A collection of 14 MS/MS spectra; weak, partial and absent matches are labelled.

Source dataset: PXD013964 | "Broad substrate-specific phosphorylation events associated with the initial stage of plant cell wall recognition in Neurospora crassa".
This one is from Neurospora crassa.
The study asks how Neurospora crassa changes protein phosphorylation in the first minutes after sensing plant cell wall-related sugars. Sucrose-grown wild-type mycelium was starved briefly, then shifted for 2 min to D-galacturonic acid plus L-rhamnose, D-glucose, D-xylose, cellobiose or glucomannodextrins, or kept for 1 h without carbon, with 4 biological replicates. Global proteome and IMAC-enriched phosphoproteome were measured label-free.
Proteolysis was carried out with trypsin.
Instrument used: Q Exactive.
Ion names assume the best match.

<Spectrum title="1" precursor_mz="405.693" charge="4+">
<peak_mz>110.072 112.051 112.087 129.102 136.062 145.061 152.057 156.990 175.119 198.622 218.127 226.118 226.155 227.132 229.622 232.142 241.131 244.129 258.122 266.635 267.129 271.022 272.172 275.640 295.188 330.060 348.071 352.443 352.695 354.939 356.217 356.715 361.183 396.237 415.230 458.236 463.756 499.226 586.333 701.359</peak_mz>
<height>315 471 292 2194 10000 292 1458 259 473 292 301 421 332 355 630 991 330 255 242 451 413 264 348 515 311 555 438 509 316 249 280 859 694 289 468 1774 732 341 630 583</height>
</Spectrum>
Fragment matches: 175.119 = y1 +R | 232.142 = y2 +G | 361.183 = y3 +E | 458.236 = y4 +P | 229.622 = y4^2+ | 586.333 = y5 +K | 701.359 = y6 +D | 415.230 = y7^2+ +K | 463.756 = y8^2+ +P | 499.226 = b5-H3PO4 | 145.061 = a2 | 112.087 = R-NH3 immonium
Likeliest peptide: DGTRS[+79.9663]PPKDKPEGR
Confidence: 85%
Close rivals: DGT[+79.9663]RSPPKDKPEGR (prob. 15%)
These differ only in where the modification sits.
Calculated monoisotopic mass: 1618.7464 Da | Bond coverage: 8 of 13 | From protein: Transcriptional regulator (NCU02121, V5IRC9) | Protein positions: 223-236 | Precursor neutral mass: 1618.743 Da | Residues whose order the peaks leave open: D1-P6

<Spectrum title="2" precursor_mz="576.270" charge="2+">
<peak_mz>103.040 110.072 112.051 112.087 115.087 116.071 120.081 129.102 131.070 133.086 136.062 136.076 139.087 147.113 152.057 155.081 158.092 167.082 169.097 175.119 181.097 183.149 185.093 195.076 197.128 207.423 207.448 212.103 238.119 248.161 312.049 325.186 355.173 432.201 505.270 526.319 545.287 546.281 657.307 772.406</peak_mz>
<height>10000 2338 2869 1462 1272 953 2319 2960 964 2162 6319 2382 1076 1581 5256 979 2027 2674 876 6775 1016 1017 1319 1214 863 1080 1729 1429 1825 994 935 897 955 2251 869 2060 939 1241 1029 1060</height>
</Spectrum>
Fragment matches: 175.119 = y1 +R | 432.201 = y3 +PC[+57.0215] | 545.287 = y4 +L | 772.406 = y6 +NL | 158.092 = y1-NH3 | 185.093 = b2-H3PO4 | 112.087 = R-NH3 immonium
Likeliest peptide: TT[+79.9663]PNLLPC[+57.0215]R
Confidence: 80%
Close rivals: T[+79.9663]TPNLLPC[+57.0215]R (prob. 15%)
These differ only in where the modification sits.
From protein: Uncharacterized protein (NCU05214, Q7S9C0) | Protein positions: 23-31 | Precursor neutral mass: 1150.525 Da

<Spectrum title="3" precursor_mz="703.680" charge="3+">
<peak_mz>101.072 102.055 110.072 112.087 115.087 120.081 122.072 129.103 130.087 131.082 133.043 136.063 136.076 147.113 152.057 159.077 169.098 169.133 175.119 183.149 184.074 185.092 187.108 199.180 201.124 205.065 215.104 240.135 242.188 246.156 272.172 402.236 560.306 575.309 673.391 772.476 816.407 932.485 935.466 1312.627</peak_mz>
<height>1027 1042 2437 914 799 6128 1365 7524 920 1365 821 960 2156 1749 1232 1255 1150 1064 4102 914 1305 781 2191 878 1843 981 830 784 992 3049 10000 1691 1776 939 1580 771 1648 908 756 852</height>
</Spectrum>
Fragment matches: 147.113 = y1 +K | 402.236 = y4 +GPT | 560.306 = y6 +SA | 673.391 = y7 +I | 932.485 = y9 +C[+57.0215]V | 129.103 = y1-H2O | 130.087 = y1-NH3 | 102.055 = a1 | 159.077 = a2 | 133.043 = C(cam) immonium
Likeliest peptide: EGKKT[+79.9663]PVEDIC[+57.0215]VISAGPTK
Confidence: 90%
Calculated monoisotopic mass: 2108.0225 Da | Bond coverage: 5 of 18 | From protein: Probable electron transfer flavoprotein subunit beta (NCU07733, Q7S8Q8) | Protein positions: 54-72 | Precursor neutral mass: 2108.018 Da | Residues whose order the peaks leave open: E1-I10, C11-V12, S14-A15, G16-T18

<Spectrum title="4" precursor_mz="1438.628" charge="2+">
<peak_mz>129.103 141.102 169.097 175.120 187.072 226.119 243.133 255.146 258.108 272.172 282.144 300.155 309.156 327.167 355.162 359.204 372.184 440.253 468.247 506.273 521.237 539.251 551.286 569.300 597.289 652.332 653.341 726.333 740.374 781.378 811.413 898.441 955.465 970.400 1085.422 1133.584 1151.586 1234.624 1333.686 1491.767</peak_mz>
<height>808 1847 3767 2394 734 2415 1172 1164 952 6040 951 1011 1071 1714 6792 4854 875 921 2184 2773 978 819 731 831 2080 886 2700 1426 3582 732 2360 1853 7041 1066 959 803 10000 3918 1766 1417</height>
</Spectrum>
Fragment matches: 175.120 = y1 +R | 272.172 = y2 +P | 359.204 = y3 +S | 506.273 = y4 +F | 653.341 = y5 +F | 740.374 = y6 +S | 811.413 = y7 +A | 898.441 = y8 +S | 955.465 = y9 +G | 1151.586 = y11 +PV | 300.155 = b3 +TTP | 255.146 = y2-NH3 | 1133.584 = y11-H2O | 1234.624 = y12-H3PO4 | 1333.686 = y13-H3PO4 | 1491.767 = y15-H3PO4 | 282.144 = b3-H2O | 539.251 = b6-H2O | 652.332 = b7-H2O | 781.378 = b8-H2O | 141.102 = int PA-CO | 169.097 = int PA | 187.072 = int GE | 226.119 = int PAG | 243.133 = int EL | 258.108 = int AGE | 327.167 = int TPAG | 355.162 = int PAGE | 468.247 = int PAGEL | 597.289 = int PAGELE
Likeliest peptide: TTPAGELEEEDDGTVT[+79.9663]PVGSASFFSPR
Confidence: 99%
Calculated monoisotopic mass: 2875.2437 Da | Bond coverage: 11 of 26 | From protein: Spa2-like protein (spa2, V5IQM7) | Protein positions: 659-685 | Precursor neutral mass: 2875.241 Da | Residues whose order the peaks leave open: T1-P3, A4-T16, P17-V18

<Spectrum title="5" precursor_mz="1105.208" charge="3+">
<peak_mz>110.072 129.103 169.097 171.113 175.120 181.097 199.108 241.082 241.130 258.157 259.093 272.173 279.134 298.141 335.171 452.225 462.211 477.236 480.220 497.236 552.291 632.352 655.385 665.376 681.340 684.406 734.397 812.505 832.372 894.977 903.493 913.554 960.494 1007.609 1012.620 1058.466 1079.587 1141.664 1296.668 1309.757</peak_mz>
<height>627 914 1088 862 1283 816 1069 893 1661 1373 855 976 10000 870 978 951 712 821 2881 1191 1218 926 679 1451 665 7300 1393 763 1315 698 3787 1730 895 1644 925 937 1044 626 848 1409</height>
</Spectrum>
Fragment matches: 175.120 = y1 +R | 684.406 = y6 | 812.505 = y7 +K | 913.554 = y8 +T | 1012.620 = y9 +V | 1141.664 = y10 +E | 1309.757 = y12 +PA | 655.385 = y12^2+ | 903.493 = y17^2+ | 1079.587 = y21^2+ | 258.157 = b2 +TR | 894.977 = y17-NH3^2+ | 241.130 = b2-NH3 | 452.225 = b4-NH3 | 552.291 = b5-H3PO4 | 665.376 = b6-H3PO4 | 832.372 = b7-H3PO4 | 1058.466 = b9-H3PO4 | 169.097 = int PA | 171.113 = int PT-CO | 181.097 = int PT-H2O | 199.108 = int PT | 298.141 = int PAE | 497.236 = int PPTSN
Likeliest peptide: TRPNT[+79.9663]LS[+79.9663]PEPGPTPPTSNPAEVTKPPTLTR
Confidence: 90%
Calculated monoisotopic mass: 3312.5793 Da | Bond coverage: 10 of 29 | From protein: Uncharacterized protein (NCU05945, Q7S2D3) | Protein positions: 108-137 | Precursor neutral mass: 3312.602 Da | Residues whose order the peaks leave open: T1-R2, P3-E9, P10-T13, P14-N18, P19-A20, P25-T29

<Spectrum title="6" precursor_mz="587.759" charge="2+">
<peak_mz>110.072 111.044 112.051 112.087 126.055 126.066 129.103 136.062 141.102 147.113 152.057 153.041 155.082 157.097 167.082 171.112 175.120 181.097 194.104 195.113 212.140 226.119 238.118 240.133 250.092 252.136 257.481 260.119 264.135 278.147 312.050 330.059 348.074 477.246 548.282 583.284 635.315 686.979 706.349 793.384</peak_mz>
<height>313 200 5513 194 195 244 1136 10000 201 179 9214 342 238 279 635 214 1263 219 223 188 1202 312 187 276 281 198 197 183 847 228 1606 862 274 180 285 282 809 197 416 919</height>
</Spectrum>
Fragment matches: 175.120 = y1 +R | 477.246 = y4 +STN | 548.282 = y5 +A | 635.315 = y6 +S | 706.349 = y7 +A | 793.384 = y8 +S | 112.087 = R-NH3 immonium
Likeliest peptide: TS[+79.9663]LSASASTNR
Confidence: 75%
Close rivals: T[+79.9663]SLSASASTNR (prob. 15%)
These differ only in where the modification sits.
From protein: Condensin complex subunit 1 (NCU09297, Q7S1I4) | Protein positions: 930-940 | Precursor neutral mass: 1173.503 Da

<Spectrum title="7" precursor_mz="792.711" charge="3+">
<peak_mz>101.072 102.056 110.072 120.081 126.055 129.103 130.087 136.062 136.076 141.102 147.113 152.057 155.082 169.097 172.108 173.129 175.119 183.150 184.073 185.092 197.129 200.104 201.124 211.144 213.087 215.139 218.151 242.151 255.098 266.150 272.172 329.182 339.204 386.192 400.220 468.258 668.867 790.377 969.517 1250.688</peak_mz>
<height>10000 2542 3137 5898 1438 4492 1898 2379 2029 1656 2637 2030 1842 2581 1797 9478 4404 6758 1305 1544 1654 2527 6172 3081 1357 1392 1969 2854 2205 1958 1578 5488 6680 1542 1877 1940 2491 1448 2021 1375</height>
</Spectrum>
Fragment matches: 175.119 = y1 +R | 668.867 = y12^2+ | 386.192 = b3 +[+42.0106]-TEI | 255.098 = b2-H2O | 101.072 = Q immonium | 102.056 = E immonium
Likeliest peptide: [+42.0106]-TEIVMDQT[+79.9663]PPILQGPSDKER
Confidence: 45%
Precursor neutral mass: 2375.111 Da

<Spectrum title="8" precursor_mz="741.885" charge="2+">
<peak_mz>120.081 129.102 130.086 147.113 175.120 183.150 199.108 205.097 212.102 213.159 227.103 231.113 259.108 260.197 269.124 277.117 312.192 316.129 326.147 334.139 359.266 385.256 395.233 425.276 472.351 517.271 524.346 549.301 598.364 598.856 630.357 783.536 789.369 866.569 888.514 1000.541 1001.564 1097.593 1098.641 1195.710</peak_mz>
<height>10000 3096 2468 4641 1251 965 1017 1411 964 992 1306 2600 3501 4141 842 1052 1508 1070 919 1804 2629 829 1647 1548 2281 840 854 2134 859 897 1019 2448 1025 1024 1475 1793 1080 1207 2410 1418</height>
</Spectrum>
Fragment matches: 147.113 = y1 +K | 260.197 = y2 +L | 359.266 = y3 +V | 472.351 = y4 +I | 783.536 = y7 +PTI | 277.117 = b2 +[+42.0106]-SF | 334.139 = b3 +G | 129.102 = y1-H2O | 130.086 = y1-NH3 | 866.569 = y8-H3PO4 | 259.108 = b2-H2O | 316.129 = b3-H2O | 199.108 = int PT | 205.097 = int FG | 213.159 = int IV | 312.192 = int PTI | 425.276 = int PTII | 524.346 = int PTIIV | 120.081 = F immonium
Likeliest peptide: [+42.0106]-SFGGQT[+79.9663]PTIIVLK
Confidence: 99%
Calculated monoisotopic mass: 1481.7531 Da | Bond coverage: 7 of 12 | From protein: T-complex protein 1 subunit eta (NCU09700, Q7S2S6) | Protein positions: 2-14 | Precursor neutral mass: 1481.755 Da | Residues whose order the peaks leave open: S1-F2, G4-T6, P7-I9

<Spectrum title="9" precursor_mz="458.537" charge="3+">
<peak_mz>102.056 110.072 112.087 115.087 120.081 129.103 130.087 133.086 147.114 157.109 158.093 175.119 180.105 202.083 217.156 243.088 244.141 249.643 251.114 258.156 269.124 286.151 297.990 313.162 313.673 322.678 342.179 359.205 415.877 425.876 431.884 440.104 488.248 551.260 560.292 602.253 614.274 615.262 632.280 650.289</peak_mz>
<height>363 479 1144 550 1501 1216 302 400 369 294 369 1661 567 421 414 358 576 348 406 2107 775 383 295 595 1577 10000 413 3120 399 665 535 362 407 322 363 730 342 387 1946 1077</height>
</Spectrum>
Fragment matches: 175.119 = y1 +R | 359.205 = y3 +PS | 180.105 = y3^2+ | 258.156 = y4^2+ +R | 322.678 = y5^2+ +E | 244.141 = b2 +RS | 157.109 = y1-H2O | 158.093 = y1-NH3 | 342.179 = y3-NH3 | 249.643 = y4-NH3^2+ | 313.673 = y5-H2O^2+ | 313.162 = b3-H3PO4 | 632.280 = b6-H3PO4 | 551.260 = b10-H3PO4^2+ | 425.876 = parent-H3PO4^3+ | 286.151 = int ER | 102.056 = E immonium | 112.087 = R-NH3 immonium | 120.081 = F immonium
Likeliest peptide: RSS[+79.9663]FGDERPSR
Confidence: 90%
Close rivals: RS[+79.9663]SFGDERPSR (prob. 10%)
These differ only in where the modification sits.
Calculated monoisotopic mass: 1372.5885 Da | Bond coverage: 5 of 10 | From protein: DUF92 domain-containing protein (NCU11040, A7UWQ6) | Protein positions: 325-335 | Precursor neutral mass: 1372.589 Da | Residues whose order the peaks leave open: R1-S2, S3-D6, P9-S10

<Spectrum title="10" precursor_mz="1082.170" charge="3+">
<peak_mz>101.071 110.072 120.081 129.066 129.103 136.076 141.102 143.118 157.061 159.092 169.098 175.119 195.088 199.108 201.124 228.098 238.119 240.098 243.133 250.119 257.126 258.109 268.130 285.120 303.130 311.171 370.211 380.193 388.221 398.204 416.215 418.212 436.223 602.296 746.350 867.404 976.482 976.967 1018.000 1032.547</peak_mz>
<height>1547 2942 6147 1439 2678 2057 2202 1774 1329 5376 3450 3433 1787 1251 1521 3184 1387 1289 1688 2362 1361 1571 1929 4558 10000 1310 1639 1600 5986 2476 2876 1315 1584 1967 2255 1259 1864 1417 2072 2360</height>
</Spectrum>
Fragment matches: 976.482 = y20^2+ | 303.130 = b4 | 416.215 = b5 +I | 602.296 = b6 +W | 1018.000 = y21-H3PO4^2+ | 157.061 = b2-H2O | 228.098 = b3-H2O | 285.120 = b4-H2O | 398.204 = b5-H2O | 388.221 = a5 | 110.072 = H immonium | 159.092 = W immonium
Likeliest peptide: SSAGIWGTPAPST[+79.9663]PTSGSRPTTGGNHGLDDLLG
Confidence: 35%
Close rivals: SSAGIWGT[+79.9663]PAPSTPTSGSRPTTGGNHGLDDLLG (prob. 10%)
These differ only in where the modification sits.
Precursor neutral mass: 3243.488 Da

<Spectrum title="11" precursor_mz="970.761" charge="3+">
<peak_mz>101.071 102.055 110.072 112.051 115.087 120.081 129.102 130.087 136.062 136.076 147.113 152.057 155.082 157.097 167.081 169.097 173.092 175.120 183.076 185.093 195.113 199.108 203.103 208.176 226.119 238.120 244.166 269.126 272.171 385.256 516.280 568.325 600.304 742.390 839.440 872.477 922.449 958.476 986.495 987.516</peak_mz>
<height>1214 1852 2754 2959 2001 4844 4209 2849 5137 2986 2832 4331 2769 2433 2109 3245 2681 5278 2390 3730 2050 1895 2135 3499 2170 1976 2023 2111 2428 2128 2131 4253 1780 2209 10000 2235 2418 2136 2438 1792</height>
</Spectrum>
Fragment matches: 175.120 = y1 +R | 568.325 = y5 | 742.390 = y7 +SS | 839.440 = y8 +P | 986.495 = y9 +F | 203.103 = b2 +TT | 185.093 = b2-H2O | 101.071 = Q immonium | 102.055 = E immonium | 110.072 = H immonium | 120.081 = F immonium | 136.076 = Y immonium
Likeliest peptide: TTENGTPTPSAHQTS[+79.9663]NGYFPSSPPAQR
Confidence: 15%
Close rivals: TTENGT[+79.9663]PTPSAHQTSNGYFPSSPPAQR (prob. 15%); TTENGTPT[+79.9663]PSAHQTSNGYFPSSPPAQR (prob. 15%); TTENGTPTPSAHQTSNGY[+79.9663]FPSSPPAQR (prob. 5%)
These differ only in where the modification sits.
Precursor neutral mass: 2909.261 Da

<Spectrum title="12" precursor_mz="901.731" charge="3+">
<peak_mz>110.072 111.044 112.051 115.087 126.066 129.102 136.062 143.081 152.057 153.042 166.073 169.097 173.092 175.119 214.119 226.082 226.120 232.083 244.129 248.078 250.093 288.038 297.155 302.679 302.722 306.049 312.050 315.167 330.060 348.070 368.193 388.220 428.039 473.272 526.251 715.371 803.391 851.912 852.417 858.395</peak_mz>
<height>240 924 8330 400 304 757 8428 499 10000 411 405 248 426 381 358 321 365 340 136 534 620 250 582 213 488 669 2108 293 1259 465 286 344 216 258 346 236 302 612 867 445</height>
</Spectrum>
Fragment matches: 388.220 = y4 | 143.081 = b2 +AA | 214.119 = b3 +A | 315.167 = b4 +T | 129.102 = y1-H2O | 297.155 = b4-H2O | 368.193 = b5-H2O | 115.087 = a2
Likeliest peptide: AAATAATAS[+79.9663]PTEKPST[+79.9663]PKTEDEGPSK
Confidence: 10%
Close rivals: AAATAATASPTEKPST[+79.9663]PKT[+79.9663]EDEGPSK (prob. 5%); AAATAATASPTEKPS[+79.9663]T[+79.9663]PKTEDEGPSK (prob. 5%); AAATAATAS[+79.9663]PTEKPSTPKT[+79.9663]EDEGPSK (prob. 5%)
These differ only in where the modification sits.
Precursor neutral mass: 2702.171 Da

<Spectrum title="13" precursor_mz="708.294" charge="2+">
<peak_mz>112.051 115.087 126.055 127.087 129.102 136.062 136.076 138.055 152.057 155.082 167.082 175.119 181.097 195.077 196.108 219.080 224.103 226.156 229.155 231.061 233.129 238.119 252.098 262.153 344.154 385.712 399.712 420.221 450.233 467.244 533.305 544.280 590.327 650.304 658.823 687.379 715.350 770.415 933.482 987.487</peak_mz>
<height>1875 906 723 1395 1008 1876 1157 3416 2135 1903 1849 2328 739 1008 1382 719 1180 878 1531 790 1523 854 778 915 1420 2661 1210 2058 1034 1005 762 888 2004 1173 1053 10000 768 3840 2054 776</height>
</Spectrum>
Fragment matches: 175.119 = y1 +R | 262.153 = y2 +S | 420.221 = y4 +SA | 533.305 = y5 +L | 590.327 = y6 +G | 687.379 = y7 +P | 231.061 = b2 +DD | 770.415 = y8-H3PO4 | 385.712 = y8-H3PO4^2+ | 933.482 = y9-H3PO4 | 467.244 = y9-H3PO4^2+ | 544.280 = y11-H3PO4^2+ | 127.087 = int GP-CO | 155.082 = int GP | 136.076 = Y immonium
Likeliest peptide: DDGPYT[+79.9663]PGLSASR
Confidence: 99%
Calculated monoisotopic mass: 1414.5766 Da | Bond coverage: 7 of 12 | From protein: Kinase (NCU06315, V5IMA3) | Protein positions: 306-318 | Precursor neutral mass: 1414.573 Da | Residues whose order the peaks leave open: G3-T6, S10-A11

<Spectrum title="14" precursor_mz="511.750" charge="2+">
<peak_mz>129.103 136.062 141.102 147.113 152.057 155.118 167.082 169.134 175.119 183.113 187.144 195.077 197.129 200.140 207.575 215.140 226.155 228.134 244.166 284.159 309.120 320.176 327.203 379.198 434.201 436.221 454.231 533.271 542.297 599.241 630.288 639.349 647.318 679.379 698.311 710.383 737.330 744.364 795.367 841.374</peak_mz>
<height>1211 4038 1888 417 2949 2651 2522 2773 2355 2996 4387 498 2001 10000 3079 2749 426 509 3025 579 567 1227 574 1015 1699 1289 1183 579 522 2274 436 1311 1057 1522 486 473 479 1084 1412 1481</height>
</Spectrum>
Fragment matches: 147.113 = y1 +K | 244.166 = y2 +P | 599.241 = y5 +SST[+79.9663] | 698.311 = y6 +V | 795.367 = y7 +P | 228.134 = b2 +NI | 129.103 = y1-H2O | 226.155 = y2-H2O | 327.203 = y3-H3PO4 | 200.140 = a2 | 284.159 = int PVS
Likeliest peptide: NIPVSST[+79.9663]PK
Confidence: 90%
Calculated monoisotopic mass: 1021.4845 Da | Bond coverage: 5 of 8 | From protein: Argininosuccinate synthase (arg-1, V5IPG7) | Protein positions: 169-177 | Precursor neutral mass: 1021.485 Da | Residues whose order the peaks leave open: N1-I2, S5-T7